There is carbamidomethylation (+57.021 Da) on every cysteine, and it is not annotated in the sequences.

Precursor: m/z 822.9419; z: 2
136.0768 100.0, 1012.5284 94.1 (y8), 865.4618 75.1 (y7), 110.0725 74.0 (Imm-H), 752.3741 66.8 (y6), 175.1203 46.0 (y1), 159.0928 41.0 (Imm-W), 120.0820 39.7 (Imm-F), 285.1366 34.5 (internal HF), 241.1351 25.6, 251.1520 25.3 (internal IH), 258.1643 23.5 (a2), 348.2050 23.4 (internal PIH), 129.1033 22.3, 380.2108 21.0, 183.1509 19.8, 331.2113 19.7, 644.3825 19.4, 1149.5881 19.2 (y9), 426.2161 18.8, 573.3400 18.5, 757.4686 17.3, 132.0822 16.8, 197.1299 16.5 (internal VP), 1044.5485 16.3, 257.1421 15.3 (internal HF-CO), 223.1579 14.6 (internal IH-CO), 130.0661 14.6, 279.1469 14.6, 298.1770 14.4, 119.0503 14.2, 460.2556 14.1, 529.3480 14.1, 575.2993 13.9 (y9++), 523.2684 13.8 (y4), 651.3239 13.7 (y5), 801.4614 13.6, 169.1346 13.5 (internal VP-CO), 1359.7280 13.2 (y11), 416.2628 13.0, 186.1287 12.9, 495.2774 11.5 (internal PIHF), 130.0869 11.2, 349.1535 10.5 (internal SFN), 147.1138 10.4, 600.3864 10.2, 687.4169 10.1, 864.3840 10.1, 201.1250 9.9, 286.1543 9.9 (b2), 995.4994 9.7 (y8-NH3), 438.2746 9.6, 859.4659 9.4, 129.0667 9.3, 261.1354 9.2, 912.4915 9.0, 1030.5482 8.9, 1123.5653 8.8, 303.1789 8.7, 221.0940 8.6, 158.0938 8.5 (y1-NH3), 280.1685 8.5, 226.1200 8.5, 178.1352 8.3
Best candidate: WVPIHFITQSFNR
Chance of being right: 99%
Close rivals: none found
Formula: C79H113N21O18 | Monoisotopic mass: 1643.8572 Da | Intensity explained: 54% | Backbone bonds with an ion: 8 of 12 | Source protein: Tectonic-1 (TCTN1, Q2MV58) | Species: Homo sapiens | Precursor neutral mass: 1643.869 Da | Residues the ladder does not order: W1-V2, P3-I4, S10-N12

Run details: The sample was prepared from Homo sapiens. Fragmentation was carried out by HCD.